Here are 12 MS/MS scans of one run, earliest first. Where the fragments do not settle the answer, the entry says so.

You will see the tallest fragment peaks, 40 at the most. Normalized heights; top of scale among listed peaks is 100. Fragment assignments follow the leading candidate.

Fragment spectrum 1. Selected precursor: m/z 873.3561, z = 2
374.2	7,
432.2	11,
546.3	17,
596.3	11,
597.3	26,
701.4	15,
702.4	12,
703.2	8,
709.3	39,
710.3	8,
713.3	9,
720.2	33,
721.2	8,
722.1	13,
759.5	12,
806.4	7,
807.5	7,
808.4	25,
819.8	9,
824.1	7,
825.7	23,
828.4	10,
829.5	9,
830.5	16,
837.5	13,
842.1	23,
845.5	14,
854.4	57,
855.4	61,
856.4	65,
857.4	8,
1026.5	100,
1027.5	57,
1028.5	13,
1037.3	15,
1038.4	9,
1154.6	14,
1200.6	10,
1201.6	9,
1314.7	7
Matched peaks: y(3) at 374.2; y(5) at 546.3; y(6) at 709.3; y(9) at 1026.5; y(10) at 1154.6; y(11) at 1314.7; y(12)^2 at 722.1; b(3) at 432.2; b(5) at 720.2; b(8) at 1037.3; b(9) at 1200.6; y(7)-H2O at 854.4; y(7)-NH3 at 855.4; b(7)-H2O at 856.4; y(6) 13C at 710.3; b(5) 13C at 721.2; y(9) 13C at 1027.5; b(8) 13C at 1038.4; b(9) 13C at 1201.6
Best match: C[+71.0371]EQC[+57.0215]QPGYYGDAQR [leaning]

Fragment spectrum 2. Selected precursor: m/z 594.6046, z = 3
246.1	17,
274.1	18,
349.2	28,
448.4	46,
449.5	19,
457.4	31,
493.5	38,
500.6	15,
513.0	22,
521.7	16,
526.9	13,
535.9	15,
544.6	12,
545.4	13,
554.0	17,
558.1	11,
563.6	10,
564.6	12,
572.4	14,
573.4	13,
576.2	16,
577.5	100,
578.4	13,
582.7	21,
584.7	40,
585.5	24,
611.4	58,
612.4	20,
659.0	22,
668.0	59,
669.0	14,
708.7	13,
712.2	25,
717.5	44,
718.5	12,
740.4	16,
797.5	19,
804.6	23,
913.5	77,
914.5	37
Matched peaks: y(2) at 349.2; y(3) at 448.4; y(4) at 611.4; y(5) at 740.4; y(6) at 797.5; y(8)^2 at 500.6; y(9)^2 at 535.9; b(9)^2 at 493.5; b(10)^2 at 521.7; b(12)^2 at 668.0; b(13)^2 at 717.5; b(14)^2 at 804.6; y(9)-H2O^2 at 526.9; b(10)-H2O^2 at 513.0; b(11)-H2O^2 at 577.5; b(12)-H2O^2 at 659.0; y(3) 13C at 449.5; y(4) 13C at 612.4
Best match: LHQM[+15.9949]SVADSGEYVC[+71.0371]R [leaning]

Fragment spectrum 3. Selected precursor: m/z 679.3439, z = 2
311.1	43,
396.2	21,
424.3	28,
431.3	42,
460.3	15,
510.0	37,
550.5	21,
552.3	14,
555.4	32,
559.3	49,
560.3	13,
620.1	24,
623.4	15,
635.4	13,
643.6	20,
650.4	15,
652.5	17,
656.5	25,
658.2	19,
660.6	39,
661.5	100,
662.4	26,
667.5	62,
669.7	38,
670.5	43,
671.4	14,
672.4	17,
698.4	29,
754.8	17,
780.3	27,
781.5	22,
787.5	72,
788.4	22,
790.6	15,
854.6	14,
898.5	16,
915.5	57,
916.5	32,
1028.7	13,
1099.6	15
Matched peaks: y(3) at 431.3; y(4) at 559.3; y(5) at 672.4; y(6) at 787.5; y(7) at 915.5; y(8) at 1028.7; y(9) at 1099.6; y(9)^2 at 550.5; b(3)-H2O at 311.1; b(4)-H2O at 424.3; b(5)-H2O at 552.3; b(7)-H2O at 780.3; y(7)-NH3 or a(8) at 898.5; prec-H2O^2 at 669.7; y(4) 13C at 560.3; y(6) 13C at 788.4; y(7) 13C at 916.5
Best match: EQALQDLQQQR picked at isotope +1 [fairly confident]

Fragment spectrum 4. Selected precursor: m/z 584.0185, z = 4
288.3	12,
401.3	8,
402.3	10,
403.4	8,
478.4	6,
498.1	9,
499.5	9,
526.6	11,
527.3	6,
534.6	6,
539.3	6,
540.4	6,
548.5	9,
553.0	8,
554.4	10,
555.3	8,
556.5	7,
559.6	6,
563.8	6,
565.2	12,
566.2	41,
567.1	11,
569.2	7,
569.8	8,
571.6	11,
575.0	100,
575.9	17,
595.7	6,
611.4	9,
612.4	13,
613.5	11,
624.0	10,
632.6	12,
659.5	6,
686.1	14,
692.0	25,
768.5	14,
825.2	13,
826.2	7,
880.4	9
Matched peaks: y(10)^2 at 624.0; y(11)^2 at 659.5; y(14)^2 at 825.2
Best match: IQQC[+57.0215]PGTETAEYQSLC[+57.0215]PHGR picked at isotope +1 [tentative]

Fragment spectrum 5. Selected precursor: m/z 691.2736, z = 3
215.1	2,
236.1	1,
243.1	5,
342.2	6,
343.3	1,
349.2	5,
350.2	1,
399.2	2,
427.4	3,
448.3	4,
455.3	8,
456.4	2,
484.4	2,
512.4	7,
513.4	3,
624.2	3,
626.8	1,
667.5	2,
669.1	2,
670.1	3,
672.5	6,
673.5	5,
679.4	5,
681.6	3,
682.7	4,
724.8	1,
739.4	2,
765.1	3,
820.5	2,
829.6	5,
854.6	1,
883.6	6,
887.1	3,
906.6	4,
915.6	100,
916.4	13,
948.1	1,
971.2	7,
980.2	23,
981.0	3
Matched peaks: y(5) at 624.2; y(6) at 739.4; y(12)^2 at 765.1; y(13)^2 at 829.6; y(14)^2 at 887.1; y(15)^2 at 915.6; y(16)^2 at 980.2; b(2) at 243.1; a(2) at 215.1
Best match: IEGDEEM[+15.9949]HC[+71.0371]SDDGFWSK [leaning]

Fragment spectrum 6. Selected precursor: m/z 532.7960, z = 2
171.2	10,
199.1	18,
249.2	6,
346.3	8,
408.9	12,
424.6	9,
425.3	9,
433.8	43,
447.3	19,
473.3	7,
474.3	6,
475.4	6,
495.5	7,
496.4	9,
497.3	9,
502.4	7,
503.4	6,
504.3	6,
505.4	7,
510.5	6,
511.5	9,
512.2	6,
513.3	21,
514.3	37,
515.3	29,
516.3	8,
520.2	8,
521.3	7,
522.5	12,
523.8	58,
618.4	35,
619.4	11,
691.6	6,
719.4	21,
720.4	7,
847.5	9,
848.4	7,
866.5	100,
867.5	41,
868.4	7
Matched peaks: y(5) at 618.4; y(6) at 719.4; y(7) at 866.5; y(7)^2 at 433.8; b(2) at 199.1; b(3) at 346.3; b(4) at 447.3; a(2) at 171.2; prec-H2O^2 at 523.8; y(5) 13C at 619.4; y(6) 13C at 720.4; y(7) 13C at 867.5
Best match: VVFTPSIC[+71.0371]K [tentative]

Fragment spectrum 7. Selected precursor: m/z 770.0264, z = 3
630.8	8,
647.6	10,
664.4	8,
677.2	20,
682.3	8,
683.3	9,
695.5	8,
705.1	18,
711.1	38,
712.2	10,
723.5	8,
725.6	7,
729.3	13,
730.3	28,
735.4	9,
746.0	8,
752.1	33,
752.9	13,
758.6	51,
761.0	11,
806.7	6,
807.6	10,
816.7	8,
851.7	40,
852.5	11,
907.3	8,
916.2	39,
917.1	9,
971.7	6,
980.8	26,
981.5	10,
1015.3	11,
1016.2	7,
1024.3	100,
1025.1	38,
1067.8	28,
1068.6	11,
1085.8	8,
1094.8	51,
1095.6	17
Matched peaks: y(5) at 682.3; y(10)^2 at 630.8; y(11)^2 at 695.5; y(12)^2 at 752.1; y(14)^2 at 851.7; y(15)^2 at 916.2; y(16)^2 at 980.8; y(17)^2 at 1024.3; y(17)^3 at 683.3; y(5)-H2O at 664.4; y(16)-H2O^2 at 971.7; y(18)^2 or b(18)^2 at 1067.8
Best match: C[+71.0371]SSEEAQLEHAELQEQLHR [leaning]

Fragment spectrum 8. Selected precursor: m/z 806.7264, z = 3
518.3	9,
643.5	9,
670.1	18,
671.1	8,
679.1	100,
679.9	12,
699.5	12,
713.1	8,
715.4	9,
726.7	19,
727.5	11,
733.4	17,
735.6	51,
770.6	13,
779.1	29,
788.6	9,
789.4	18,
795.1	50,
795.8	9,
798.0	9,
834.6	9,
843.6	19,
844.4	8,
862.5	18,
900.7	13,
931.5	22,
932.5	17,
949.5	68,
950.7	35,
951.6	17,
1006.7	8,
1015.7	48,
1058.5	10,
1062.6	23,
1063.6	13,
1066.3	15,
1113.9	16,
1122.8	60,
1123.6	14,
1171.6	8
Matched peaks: y(4) at 518.3; y(6) at 733.4; y(7) at 862.5; y(8) at 949.5; y(9) at 1062.6; b(10) at 1058.5; b(11) at 1171.6; b(12)^2 at 643.5; b(13)^2 at 679.1; b(14)^2 at 735.6; b(15)^2 at 779.1; b(16)^2 at 843.6; b(17)^2 at 900.7; b(19)^2 at 1015.7; b(20)^2 at 1066.3; b(21)^2 at 1122.8; y(6)-H2O at 715.4; y(8)-H2O at 931.5; b(16)-H2O^2 at 834.6; b(19)-H2O^2 at 1006.7; y(8) 13C at 950.7; y(9) 13C at 1063.6
Best match: KGC[+71.0371]QQGQGAEINAISENTETLR [leaning]

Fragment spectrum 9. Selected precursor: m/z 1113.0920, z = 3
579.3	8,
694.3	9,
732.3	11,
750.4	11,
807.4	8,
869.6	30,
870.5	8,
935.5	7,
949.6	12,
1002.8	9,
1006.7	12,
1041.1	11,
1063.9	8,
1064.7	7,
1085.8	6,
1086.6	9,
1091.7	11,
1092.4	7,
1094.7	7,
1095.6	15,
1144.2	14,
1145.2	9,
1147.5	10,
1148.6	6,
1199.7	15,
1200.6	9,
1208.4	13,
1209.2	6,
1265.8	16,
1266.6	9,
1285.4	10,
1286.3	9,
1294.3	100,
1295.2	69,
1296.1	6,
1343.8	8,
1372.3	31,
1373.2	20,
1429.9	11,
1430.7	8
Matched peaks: y(5) at 579.3; y(6) at 694.3; y(8) at 935.5; y(10) at 1147.5; y(15)^2 at 869.6; y(16)^2 at 949.6; y(20)^2 at 1208.4; y(22)^2 at 1294.3; y(24)^2 at 1372.3; y(25)^2 at 1429.9; y(26)^3 at 1002.8; b(7) at 750.4; y(20)-H2O^2 at 1199.7; b(7)-H2O at 732.3; y(7) or b(8) at 807.4; b(22)^2 or y(21)^2 at 1265.8; y(10) 13C at 1148.6
Best match: DTDM[+15.9949]DGVGDQC[+57.0215]DN[+0.9840]C[+57.0215]PLEHNPDQLDSDSDR [tentative]; else DTDM[+15.9949]DGVGDQC[+57.0215]DNC[+57.0215]PLEHN[+0.9840]PDQLDSDSDR [doubtful]; else DTDM[+15.9949]DGVGDQC[+57.0215]DNC[+57.0215]PLEHNPDQLDSDSDR picked at isotope +1 [doubtful]; else DTDM[+15.9949]DGVGDQ[+0.9840]C[+57.0215]DNC[+57.0215]PLEHNPDQLDSDSDR [doubtful]

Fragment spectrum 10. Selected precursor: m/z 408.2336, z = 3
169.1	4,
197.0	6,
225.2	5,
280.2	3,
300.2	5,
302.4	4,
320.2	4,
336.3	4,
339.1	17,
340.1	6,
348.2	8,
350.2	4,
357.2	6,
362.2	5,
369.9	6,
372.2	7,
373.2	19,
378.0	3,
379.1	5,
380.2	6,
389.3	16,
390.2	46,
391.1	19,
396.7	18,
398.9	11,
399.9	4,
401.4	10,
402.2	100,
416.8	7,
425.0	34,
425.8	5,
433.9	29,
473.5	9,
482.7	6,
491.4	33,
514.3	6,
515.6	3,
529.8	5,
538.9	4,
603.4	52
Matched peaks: y(3) at 373.2; y(6)^2 at 369.9; y(7)^2 at 433.9; y(8)^2 at 491.4; b(3) at 357.2; b(3)-H2O at 339.1; b(8)-H2O^2 at 473.5; prec-H2O^3 at 402.2
Best match: QLDQHLDLLK [tentative]; else LAIKPFYQN[+0.9840]K [doubtful]
More than one sequence is compatible with the scan.

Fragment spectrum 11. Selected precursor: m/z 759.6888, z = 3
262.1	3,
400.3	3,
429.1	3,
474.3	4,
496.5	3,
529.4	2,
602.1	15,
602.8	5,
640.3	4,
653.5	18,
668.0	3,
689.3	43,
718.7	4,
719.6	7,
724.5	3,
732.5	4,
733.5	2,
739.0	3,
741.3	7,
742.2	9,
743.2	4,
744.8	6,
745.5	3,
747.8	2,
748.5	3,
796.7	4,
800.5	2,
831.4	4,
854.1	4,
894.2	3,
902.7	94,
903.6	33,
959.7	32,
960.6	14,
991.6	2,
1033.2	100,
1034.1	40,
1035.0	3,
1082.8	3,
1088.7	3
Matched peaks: y(9) at 991.6; y(12)^2 at 668.0; y(13)^2 at 732.5; y(15)^2 at 854.1; y(16)^2 at 902.7; y(16)^3 at 602.1; y(17)^2 at 959.7; y(18)^2 at 1033.2; y(18)^3 at 689.3; y(19)^2 at 1082.8; b(4) at 474.3
Best match: LVFNPDQEDLDGDGRGDIC[+71.0371]K [doubtful]

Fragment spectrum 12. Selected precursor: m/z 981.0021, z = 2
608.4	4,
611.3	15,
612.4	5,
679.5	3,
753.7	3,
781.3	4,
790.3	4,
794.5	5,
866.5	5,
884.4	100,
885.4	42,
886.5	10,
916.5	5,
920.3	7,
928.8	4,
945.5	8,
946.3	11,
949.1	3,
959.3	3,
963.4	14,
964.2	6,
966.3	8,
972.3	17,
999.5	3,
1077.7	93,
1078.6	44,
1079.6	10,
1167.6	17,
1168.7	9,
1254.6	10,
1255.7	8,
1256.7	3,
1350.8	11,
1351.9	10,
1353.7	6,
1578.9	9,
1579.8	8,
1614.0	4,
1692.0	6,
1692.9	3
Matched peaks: y(4) at 611.3; y(7) at 884.4; y(8) at 999.5; y(10) at 1167.6; y(11) at 1254.6; y(12) at 1353.7; y(14) at 1578.9; y(15) at 1692.0; b(5) at 608.4; b(7) at 794.5; b(10) at 1077.7; b(13) at 1350.8; y(7)-H2O at 866.5; a(6) at 679.5; prec-H2O^2 at 972.3; y(4) 13C at 612.4; y(7) 13C at 885.4; b(10) 13C at 1078.6; y(10) 13C at 1168.7; y(11) 13C at 1255.7; b(13) 13C at 1351.9; y(14) 13C at 1579.8; y(15) 13C at 1692.9
Best match: LRLPQVSPADSGEYVC[+71.0371]R [leaning]

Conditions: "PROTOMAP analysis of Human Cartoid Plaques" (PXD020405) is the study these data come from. The sample under study is from Homo sapiens. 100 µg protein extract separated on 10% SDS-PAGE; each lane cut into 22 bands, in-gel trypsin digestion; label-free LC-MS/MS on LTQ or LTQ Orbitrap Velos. Sample details: material: carotid atherosclerotic plaque tissue; clinical group: carotid atherosclerosis; method: SDS-PAGE in-gel tryptic digest, label-free LC-MS/MS; fraction: gel band 2. Digestion: trypsin. Fragmentation was carried out by CID. Fragment tolerance: 0.5 m/z.